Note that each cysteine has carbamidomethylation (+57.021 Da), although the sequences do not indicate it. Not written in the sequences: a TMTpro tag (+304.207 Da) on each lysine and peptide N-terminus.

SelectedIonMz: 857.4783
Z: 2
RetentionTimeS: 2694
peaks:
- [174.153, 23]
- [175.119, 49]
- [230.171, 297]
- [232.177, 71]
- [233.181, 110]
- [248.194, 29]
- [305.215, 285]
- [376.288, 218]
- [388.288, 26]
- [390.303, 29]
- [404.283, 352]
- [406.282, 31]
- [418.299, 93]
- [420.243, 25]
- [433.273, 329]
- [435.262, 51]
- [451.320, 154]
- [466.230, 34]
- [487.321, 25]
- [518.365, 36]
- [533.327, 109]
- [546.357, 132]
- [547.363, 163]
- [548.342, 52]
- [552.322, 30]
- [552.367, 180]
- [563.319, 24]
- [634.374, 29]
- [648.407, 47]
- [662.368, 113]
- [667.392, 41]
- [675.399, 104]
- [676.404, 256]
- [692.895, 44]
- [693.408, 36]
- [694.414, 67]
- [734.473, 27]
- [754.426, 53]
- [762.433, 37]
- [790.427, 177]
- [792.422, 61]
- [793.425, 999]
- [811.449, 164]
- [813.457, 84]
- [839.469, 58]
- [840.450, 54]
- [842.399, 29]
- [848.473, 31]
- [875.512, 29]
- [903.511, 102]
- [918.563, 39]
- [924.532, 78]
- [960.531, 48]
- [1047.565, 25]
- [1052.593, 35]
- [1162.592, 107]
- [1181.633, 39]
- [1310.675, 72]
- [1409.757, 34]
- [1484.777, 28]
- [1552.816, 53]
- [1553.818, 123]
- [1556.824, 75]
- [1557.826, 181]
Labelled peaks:
* 451.320 = y1
* 552.367 = y2
* 667.392 = y3
* 754.426 = y4
* 811.449 = y5
* 924.532 = y6
* 1052.593 = y7
* 1181.633 = y8
* 1310.675 = y9
* 404.283 = b1
* 533.327 = b2
* 662.368 = b3
* 790.427 = b4
* 903.511 = b5
* 960.531 = b6
* 1047.565 = b7
* 1162.592 = b8
* 376.288 = a1
* 634.374 = a3
* 762.433 = a4
* 875.512 = a5
* 848.473 = precursor-H2O^2
* 305.215 = intact tag
Proposed peptides: {"VEEQLGSDTK": "99%"}
Modifications: only the fixed ones; Formula: C61[13C]14H126N14[15N]4O26; Calculated monoisotopic mass: 1712.9442 Da; Error: -1.2 ppm; Explained intensity: 38%; Bonds covered: 9 of 9; Protein: Isoform 4 of Inhibitor of nuclear factor kappa-B kinase-interacting protein (IKBIP, Q70UQ0-4); Organism: Homo sapiens

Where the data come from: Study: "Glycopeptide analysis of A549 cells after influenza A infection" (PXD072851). Experimental condition: organism: Homo sapiens; influenza A virus; strain: A549; material: cells; fraction: F14. Proteolysis was carried out with trypsin. The fragmentation method was HCD.